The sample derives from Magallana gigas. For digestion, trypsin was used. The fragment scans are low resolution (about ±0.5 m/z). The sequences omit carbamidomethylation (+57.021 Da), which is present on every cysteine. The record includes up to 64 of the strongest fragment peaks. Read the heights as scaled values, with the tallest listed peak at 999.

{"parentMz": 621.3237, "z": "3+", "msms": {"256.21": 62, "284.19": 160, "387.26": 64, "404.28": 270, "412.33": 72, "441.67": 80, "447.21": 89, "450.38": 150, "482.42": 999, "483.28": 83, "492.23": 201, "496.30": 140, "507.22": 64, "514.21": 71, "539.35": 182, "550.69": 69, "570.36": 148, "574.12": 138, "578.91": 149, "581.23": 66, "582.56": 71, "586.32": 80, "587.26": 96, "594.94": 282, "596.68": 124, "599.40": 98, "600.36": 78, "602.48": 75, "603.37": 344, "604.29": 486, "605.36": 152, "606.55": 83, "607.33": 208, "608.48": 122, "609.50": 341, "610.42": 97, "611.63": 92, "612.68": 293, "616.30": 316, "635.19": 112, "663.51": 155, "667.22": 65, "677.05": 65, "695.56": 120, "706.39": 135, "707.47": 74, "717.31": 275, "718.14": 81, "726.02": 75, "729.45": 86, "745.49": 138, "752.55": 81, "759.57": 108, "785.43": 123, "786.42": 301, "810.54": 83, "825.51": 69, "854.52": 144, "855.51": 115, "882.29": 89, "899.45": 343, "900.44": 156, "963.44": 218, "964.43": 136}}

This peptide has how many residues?
A total of 17 residues.

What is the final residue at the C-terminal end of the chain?
Residue: arginine (R).

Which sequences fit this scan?
KGIISSAQNPCVDFGLR (confidence 0.99)

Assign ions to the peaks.
412.33 is b4 | 450.38 is b9++ | 482.42 is y8++ | 492.23 is y4 | 539.35 is y9++ | 578.91 is b11++ | 586.32 is b6 | 603.37 is y10++ | 607.33 is y5 | 677.05 is b13-H2O++ | 706.39 is y6 | 707.47 is y6 13C | 726.02 is y13++ | 759.57 is b14++ | 785.43 is b8 | 899.45 is b9 | 900.44 is b9 13C | 963.44 is y8 | 964.43 is y8 13C

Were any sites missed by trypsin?
1 left uncut: after K1.

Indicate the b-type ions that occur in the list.
b4, b6, b8, b9, b11 and b14.